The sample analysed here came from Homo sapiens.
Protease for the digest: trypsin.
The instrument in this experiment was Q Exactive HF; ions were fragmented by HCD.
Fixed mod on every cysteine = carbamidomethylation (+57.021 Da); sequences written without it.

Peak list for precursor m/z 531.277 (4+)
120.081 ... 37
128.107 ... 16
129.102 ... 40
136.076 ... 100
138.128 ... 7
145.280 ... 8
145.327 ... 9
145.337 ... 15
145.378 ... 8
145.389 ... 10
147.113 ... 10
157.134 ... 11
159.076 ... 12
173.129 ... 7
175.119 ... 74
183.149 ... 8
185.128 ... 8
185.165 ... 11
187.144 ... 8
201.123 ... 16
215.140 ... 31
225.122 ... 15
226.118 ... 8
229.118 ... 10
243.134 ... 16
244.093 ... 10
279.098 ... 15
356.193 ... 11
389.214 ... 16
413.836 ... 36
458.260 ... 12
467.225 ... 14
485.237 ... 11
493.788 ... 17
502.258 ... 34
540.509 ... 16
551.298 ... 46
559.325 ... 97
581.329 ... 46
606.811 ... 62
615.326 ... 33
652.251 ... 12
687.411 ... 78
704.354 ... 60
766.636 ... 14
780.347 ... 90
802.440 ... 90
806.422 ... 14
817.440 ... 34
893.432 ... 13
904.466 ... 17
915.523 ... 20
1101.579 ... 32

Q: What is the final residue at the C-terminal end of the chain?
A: Arginine, symbol R.

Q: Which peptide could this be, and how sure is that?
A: KTGSQYDIQDAIDKGLVDR
Estimated probability: 0.99

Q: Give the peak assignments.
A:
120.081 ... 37 ?
128.107 ... 16 ?
129.102 ... 40 ?
136.076 ... 100 imm Y
138.128 ... 7 ?
145.280 ... 8 ?
145.327 ... 9 ?
145.337 ... 15 ?
145.378 ... 8 ?
145.389 ... 10 ?
147.113 ... 10 ?
157.134 ... 11 internal AI-28
159.076 ... 12 internal TG
173.129 ... 7 ?
175.119 ... 74 y1
183.149 ... 8 ?
185.128 ... 8 internal AI
185.165 ... 11 ?
187.144 ... 8 ?
201.123 ... 16 internal DI-28
215.140 ... 31 ?
225.122 ... 15 ?
226.118 ... 8 ?
229.118 ... 10 internal DI
243.134 ... 16 ?
244.093 ... 10 internal QD
279.098 ... 15 internal YD
356.193 ... 11 b4-18
389.214 ... 16 y3
413.836 ... 36 ?
458.260 ... 12 y8^2
467.225 ... 14 ?
485.237 ... 11 b5-17
493.788 ... 17 y9^2
502.258 ... 34 b5
540.509 ... 16 ?
551.298 ... 46 y10^2
559.325 ... 97 y5
581.329 ... 46 ?
606.811 ... 62 y11-17^2
615.326 ... 33 y11^2
652.251 ... 12 ?
687.411 ... 78 y6
704.354 ... 60 ?
766.636 ... 14 ?
780.347 ... 90 b7
802.440 ... 90 y7
806.422 ... 14 ?
817.440 ... 34 ?
893.432 ... 13 b8
904.466 ... 17 ?
915.523 ... 20 y8
1101.579 ... 32 y10

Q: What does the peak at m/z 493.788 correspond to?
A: That peak, m/z 493.788, is y9^2: the last 9 residues (AIDKGLVDR), charge 2+.

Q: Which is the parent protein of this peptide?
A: Desmoplakin (DSP, P15924), residues 2523 to 2541.